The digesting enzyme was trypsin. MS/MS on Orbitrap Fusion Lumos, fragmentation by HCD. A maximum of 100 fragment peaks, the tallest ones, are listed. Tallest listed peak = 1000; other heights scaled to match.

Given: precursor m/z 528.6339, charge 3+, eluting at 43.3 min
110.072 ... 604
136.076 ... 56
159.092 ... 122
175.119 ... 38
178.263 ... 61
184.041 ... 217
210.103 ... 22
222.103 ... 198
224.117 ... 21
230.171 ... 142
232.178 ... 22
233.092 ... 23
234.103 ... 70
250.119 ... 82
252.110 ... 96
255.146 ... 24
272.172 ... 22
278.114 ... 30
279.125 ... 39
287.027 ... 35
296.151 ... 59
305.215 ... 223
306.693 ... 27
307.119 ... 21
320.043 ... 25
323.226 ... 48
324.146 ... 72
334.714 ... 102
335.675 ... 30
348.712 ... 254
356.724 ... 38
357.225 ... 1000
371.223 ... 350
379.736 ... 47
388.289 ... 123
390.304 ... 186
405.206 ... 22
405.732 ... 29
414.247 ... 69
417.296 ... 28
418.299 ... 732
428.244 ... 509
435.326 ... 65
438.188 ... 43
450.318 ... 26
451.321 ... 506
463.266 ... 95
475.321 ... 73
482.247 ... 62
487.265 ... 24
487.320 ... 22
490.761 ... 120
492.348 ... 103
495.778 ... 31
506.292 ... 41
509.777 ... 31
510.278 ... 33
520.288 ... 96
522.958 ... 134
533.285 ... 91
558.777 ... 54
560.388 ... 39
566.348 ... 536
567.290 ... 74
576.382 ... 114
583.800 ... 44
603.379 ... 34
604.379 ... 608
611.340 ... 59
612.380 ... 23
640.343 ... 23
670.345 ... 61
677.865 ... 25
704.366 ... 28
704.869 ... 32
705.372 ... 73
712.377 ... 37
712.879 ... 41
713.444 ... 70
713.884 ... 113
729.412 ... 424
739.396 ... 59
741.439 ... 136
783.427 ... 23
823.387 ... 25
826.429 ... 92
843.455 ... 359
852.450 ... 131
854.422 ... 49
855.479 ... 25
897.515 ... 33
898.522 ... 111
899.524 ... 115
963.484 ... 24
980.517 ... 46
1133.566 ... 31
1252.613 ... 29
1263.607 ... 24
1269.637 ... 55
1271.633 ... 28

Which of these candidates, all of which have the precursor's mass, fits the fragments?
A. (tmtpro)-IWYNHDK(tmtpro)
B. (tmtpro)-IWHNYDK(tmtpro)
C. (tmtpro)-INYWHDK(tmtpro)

B
The counts of b and y ions that match are 10 for A, 16 for B and 7 for C.

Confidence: near certain
Fragment annotation: 110.072 H immonium; 136.076 Y immonium; 159.092 W immonium; 224.117 internal-HN-CO; 250.119 internal-NY-CO; 252.110 internal-HN; 278.114 internal-NY; 296.151 internal-WH-CO; 305.215 whole tag; 324.146 internal-WH; 371.223 b3^2; 390.304 a1; 418.299 b1; 428.244 b4^2; 438.188 internal-WHN; 451.321 y1; 482.247 y5-NH3^2; 490.761 y5^2; 509.777 b5^2; 510.278 b5^2 13C; 522.958 precursor-NH3^3; 558.777 b6-NH3^2; 566.348 y2; 567.290 b6^2; 576.382 a2; 583.800 y6^2; 604.379 b2; 713.444 a3; 729.412 y3; 741.439 b3; 826.429 y4-NH3; 843.455 y4; 855.479 b4; 963.484 y5-NH3; 980.517 y5; 1133.566 b6